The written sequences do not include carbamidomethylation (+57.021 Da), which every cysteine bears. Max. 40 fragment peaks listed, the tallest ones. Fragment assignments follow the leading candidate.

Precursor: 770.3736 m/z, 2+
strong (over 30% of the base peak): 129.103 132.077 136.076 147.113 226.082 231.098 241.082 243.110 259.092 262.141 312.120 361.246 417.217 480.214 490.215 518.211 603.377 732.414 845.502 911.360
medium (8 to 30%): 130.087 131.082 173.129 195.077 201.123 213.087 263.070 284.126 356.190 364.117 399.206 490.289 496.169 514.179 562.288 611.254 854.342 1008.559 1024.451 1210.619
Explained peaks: no ion series assigned
Peptide call: no confident match
Observed mass: 1538.733 Da

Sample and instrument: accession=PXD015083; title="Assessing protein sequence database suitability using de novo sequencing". The sample: organism: Leucoraja erinacea (little skate); material: ampullae of Lorenzini hydrogel; extract: tryptic digest, MCX solid phase extraction. Protease used: trypsin. Fragmentation by HCD.